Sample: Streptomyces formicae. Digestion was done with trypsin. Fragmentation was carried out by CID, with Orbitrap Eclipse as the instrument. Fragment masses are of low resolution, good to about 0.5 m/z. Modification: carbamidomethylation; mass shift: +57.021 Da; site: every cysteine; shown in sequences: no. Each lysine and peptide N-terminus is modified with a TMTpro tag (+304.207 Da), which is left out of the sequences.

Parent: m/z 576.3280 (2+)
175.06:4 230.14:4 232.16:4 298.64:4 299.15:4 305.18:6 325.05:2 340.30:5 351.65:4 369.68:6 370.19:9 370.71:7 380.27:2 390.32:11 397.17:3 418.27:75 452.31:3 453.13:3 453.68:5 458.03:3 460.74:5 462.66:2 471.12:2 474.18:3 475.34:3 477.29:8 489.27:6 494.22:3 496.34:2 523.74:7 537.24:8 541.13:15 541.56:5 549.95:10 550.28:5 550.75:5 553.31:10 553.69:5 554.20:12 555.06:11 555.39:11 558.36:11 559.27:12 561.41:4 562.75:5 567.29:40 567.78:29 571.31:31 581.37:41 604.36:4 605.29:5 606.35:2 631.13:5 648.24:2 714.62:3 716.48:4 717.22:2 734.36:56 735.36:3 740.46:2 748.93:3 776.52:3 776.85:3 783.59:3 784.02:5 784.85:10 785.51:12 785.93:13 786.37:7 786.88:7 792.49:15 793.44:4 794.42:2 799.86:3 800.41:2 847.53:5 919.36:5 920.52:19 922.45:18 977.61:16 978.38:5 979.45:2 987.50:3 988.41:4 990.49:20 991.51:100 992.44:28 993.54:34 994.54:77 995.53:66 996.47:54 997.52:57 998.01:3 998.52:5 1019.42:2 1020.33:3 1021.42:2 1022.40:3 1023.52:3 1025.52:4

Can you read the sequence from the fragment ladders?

Precursor m/z 576.3280, charge 2+, neutral mass 1150.641 Da.

y ions read from the C-terminal end; the starting point is water plus a proton (19.018):
y1 175.06: +156.04 = R
y2 232.16: +57.10 = G
y4 474.18: +242.02 = a gap that could be E + L/I, or N + Q
y5 571.31: +97.13 = P
y6 734.36: +163.05 = Y
Going from the last y ion to the whole peptide (MH+): 417.29 = L/I with the terminal +304.21

b series from the N-terminal end, starting value H+ (1.007):
b1 418.27: +417.26 = L/I with the terminal +304.21
b2 581.37: +163.10 = Y
b4 792.49: +211.12 = a gap that could be N + P
b5 920.52: +128.03 = Q
b6 977.61: +57.09 = G
From: last b ion; to: whole peptide (MH+ - H2O); difference: 156.03 = R

From b 792.49, y 474.18 and the neutral mass: 114.01 = N

Result: LYPNQGR, 1150.642 Da (calculated). The ladders do not distinguish L from I.

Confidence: 99%
Peaks accounted for: 175.06 y1; 232.16 y2; 390.32 a1; 418.27 b1; 474.18 y4; 553.31 a2 or y5-H2O; 554.20 y5-NH3; 567.29 precursor-H2O^2+; 571.31 y5; 581.37 b2; 734.36 y6; 735.36 y6 M+1; 792.49 b4; 793.44 b4 M+1; 920.52 b5; 977.61 b6